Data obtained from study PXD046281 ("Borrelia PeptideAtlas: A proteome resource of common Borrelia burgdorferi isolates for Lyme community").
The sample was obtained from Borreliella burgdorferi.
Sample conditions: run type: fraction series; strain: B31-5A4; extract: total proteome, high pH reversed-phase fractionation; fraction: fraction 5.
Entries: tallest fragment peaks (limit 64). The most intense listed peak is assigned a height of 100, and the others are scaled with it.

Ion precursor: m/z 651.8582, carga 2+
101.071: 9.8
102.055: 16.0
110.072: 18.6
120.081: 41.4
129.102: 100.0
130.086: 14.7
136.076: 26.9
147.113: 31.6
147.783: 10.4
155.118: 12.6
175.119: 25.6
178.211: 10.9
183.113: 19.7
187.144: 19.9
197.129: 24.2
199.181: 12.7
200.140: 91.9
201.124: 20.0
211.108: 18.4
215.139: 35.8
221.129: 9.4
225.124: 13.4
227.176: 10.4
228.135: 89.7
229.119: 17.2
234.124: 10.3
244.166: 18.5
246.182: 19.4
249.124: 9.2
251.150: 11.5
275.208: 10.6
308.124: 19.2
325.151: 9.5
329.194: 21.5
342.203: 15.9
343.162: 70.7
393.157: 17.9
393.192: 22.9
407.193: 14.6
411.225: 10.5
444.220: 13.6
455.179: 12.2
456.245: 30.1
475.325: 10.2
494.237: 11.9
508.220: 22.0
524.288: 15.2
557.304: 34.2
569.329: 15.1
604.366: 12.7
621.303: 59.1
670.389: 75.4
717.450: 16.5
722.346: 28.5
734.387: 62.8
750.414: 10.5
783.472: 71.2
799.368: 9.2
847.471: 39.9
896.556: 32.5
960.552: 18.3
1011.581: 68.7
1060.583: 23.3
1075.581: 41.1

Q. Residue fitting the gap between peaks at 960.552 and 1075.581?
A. The interval measures 115.029 and matches aspartate (D), residue mass 115.027.

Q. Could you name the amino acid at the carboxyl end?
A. R, that is, arginine.

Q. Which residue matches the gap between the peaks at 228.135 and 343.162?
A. The interval measures 115.027 and matches aspartate (D), residue mass 115.027.

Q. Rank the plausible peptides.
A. NLDLLIIDAM[+15.9949]R 0.99

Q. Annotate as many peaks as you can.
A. 175.119 -> y1 | 200.140 -> a2 | 211.108 -> b2-NH3 | 228.135 -> b2 | 325.151 -> b3-H2O | 329.194 -> y3-CH4SO | 342.203 -> internal LDL | 343.162 -> b3 | 393.192 -> y3 | 444.220 -> y4-CH4SO | 456.245 -> b4 | 508.220 -> y4 | 557.304 -> y5-CH4SO | 569.329 -> b5 | 621.303 -> y5 | 670.389 -> y6-CH4SO | 734.387 -> y6 | 783.472 -> y7-CH4SO | 847.471 -> y7 | 896.556 -> y8-CH4SO | 960.552 -> y8 | 1011.581 -> y9-CH4SO | 1075.581 -> y9

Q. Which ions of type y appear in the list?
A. y1, y3, y4, y5, y6, y7, y8 and y9.

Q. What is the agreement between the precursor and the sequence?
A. Calculated m/z 651.8579 implies an error of +0.4 ppm.

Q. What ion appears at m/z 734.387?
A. The signal at m/z 734.387 is annotated y6: the last 6 residues (IIDAMR), charge 1+.

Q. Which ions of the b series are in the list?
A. b2, b3, b4 and b5.